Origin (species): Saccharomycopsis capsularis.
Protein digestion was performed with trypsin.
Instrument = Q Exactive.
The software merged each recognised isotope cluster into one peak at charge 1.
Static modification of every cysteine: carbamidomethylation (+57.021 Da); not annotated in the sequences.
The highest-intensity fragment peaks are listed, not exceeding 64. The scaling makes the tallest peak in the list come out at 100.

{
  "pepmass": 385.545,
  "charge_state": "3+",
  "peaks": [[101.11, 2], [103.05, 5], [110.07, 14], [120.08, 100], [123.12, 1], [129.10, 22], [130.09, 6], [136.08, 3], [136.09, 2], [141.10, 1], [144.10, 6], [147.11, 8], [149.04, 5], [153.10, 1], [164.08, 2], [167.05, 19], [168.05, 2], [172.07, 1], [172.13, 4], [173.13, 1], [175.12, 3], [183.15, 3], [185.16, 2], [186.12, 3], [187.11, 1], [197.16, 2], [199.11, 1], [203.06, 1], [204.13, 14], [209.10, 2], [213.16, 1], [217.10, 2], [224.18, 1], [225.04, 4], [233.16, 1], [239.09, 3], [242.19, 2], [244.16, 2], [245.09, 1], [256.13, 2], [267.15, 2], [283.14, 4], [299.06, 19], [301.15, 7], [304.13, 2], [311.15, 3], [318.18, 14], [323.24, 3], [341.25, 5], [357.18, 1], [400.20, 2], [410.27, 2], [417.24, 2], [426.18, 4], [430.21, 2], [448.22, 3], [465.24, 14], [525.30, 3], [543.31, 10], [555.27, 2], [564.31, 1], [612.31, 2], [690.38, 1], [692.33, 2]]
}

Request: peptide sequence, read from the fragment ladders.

The 3+ precursor ion, m/z 385.545, has neutral mass 1153.613 Da.

y series, read from the C-terminus, starting from water plus a proton (19.018):
y1 147.11: +128.09 = K
y2 204.13: +57.02 = G
y3 318.18: +114.05 = N
y4 465.24: +147.06 = F
y5 612.31: +147.07 = F
Last y -> MH+ (whole peptide): 542.31 = a stretch that the mass alone does not identify

In the b series, reading runs from the N-terminus and begins at a proton (1.007):
b2 242.19: +241.18 = tentatively K + L/I, order unknown
b3 341.25: +99.06 = V
b5 543.31: +202.06 = tentatively A + M, or D + S, order unknown
b6 690.38: +147.07 = F

That gives (241.18 Da)V(202.06 Da)FFNGK; these steps do not settle the rest.

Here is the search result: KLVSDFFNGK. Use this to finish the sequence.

KL weighs 241.179, for the gap of 241.18.
SD weighs 202.059, for the gap of 202.06.
Whole peptide: calculated 1153.613 Da, measured 1153.613.

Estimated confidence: 99%
Peaks accounted for:
| m/z | ion |
|---|---|
| 147.11 | y1 |
| 204.13 | y2 |
| 318.18 | y3 |
| 465.24 | y4 |
| 612.31 | y5 |
| 242.19 | b2 |
| 341.25 | b3 |
| 543.31 | b5 |
| 690.38 | b6 |
| 129.10 | y1-H2O |
| 130.09 | y1-NH3 |
| 186.12 | y2-H2O |
| 187.11 | y2-NH3 |
| 301.15 | y3-NH3 |
| 448.22 | y4-NH3 |
| 224.18 | b2-H2O |
| 323.24 | b3-H2O |
| 410.27 | b4-H2O |
| 525.30 | b5-H2O |
| 101.11 | a1 |
| 172.07 | internal NG |
| 185.16 | internal LV-CO |
| 203.06 | internal SD |
| 213.16 | internal LV |
| 120.08 | F immonium |